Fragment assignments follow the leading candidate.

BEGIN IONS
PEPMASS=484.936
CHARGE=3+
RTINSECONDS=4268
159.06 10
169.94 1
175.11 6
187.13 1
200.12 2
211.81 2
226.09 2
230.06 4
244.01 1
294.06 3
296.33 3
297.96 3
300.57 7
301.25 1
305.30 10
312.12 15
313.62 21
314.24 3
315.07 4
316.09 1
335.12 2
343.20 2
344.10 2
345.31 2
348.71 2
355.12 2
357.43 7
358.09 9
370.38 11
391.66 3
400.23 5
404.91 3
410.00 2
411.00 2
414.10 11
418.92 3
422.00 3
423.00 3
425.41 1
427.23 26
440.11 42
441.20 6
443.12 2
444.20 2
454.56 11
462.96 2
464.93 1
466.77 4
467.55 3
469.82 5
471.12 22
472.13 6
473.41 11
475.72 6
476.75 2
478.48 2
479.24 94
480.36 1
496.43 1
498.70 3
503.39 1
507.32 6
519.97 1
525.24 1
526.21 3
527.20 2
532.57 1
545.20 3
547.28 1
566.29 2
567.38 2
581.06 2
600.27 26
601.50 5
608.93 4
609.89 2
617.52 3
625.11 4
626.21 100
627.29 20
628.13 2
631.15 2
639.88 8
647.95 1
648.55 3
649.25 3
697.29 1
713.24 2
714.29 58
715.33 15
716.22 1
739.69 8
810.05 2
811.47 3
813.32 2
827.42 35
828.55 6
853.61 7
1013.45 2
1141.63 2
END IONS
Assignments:
- 159.06: immonium W
- 175.11: y1
- 294.06: y2-H2O
- 305.30: y4-NH3(2+)
- 312.12: y2
- 313.62: y4(2+)
- 358.09: b1 or b4(2+)
- 370.38: y5(2+)
- 414.10: b5(2+)
- 427.23: y6(2+)
- 440.11: y3
- 441.20: y3 M+1
- 471.12: b2
- 472.13: b2 M+1
- 479.24: parent-H2O(3+)
- 507.32: b6(2+)
- 600.27: b3
- 626.21: y4
- 627.29: y4 M+1
- 639.88: b8(2+)
- 714.29: b4
- 715.33: b4 M+1
- 827.42: b5
- 828.55: b5 M+1
- 1013.45: b6
- 1141.63: b7
Candidates: {"[+229.1629]-QLENIWQHR": "confident, 99%"}
Formula: C62[13C]4H102N19[15N]O17
Matched intensity: 72%
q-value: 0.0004
Order taken from the database: Q1-L2

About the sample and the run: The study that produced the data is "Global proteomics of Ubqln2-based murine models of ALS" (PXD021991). The study's record names Homo sapiens and Mus musculus. Experimental condition: material: hippocampus; tmt channels: Ubqln2 knockout and wild type littermates mixed; method: TMT10-plex SPS-MS3, Orbitrap Fusion; fraction: 10. Proteolysis: trypsin. Fragmentation was done with CID. Low-resolution MS/MS; allow 0.5 m/z on fragment masses.